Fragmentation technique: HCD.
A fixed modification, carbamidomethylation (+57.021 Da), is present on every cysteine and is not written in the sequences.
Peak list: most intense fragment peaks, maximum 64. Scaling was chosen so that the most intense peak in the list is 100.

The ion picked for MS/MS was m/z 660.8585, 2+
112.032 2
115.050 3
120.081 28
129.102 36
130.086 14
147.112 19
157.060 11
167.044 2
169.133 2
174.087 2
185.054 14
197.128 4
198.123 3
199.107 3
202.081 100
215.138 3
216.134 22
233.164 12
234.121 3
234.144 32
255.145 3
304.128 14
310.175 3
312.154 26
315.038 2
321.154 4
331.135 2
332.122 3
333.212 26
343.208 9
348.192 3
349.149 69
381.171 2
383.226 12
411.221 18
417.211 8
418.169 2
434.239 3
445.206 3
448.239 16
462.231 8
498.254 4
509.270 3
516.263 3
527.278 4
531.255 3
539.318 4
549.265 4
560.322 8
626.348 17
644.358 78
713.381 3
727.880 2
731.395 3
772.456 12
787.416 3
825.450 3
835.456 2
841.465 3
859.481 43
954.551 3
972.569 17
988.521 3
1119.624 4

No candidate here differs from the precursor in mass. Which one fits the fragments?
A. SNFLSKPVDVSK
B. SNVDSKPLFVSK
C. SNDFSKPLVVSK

The answer is A.

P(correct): 99%
Interpreted peaks: 147.112 -> y1+, 234.144 -> y2+, 333.212 -> y3+, 448.239 -> y4+, 644.358 -> y6+, 772.456 -> y7+, 859.481 -> y8+, 972.569 -> y9+, 560.322 -> y10++, 202.081 -> b2+, 349.149 -> b3+, 462.231 -> b4+, 549.265 -> b5+, 129.102 -> y1-H2O+, 130.086 -> y1-NH3+, 216.134 -> y2-H2O+, 626.348 -> y6-H2O+, 954.551 -> y9-H2O+, 185.054 -> b2-NH3+, 331.135 -> b3-H2O+, 332.122 -> b3-NH3+, 445.206 -> b4-NH3+, 531.255 -> b5-H2O+, 174.087 -> a2+, 321.154 -> a3+, 434.239 -> a4+, 169.133 -> int PV-CO, 197.128 -> int PV, 312.154 -> int PVD, 348.192 -> int FLS, 411.221 -> int PVDV, 498.254 -> int PVDVS, 120.081 -> immonium F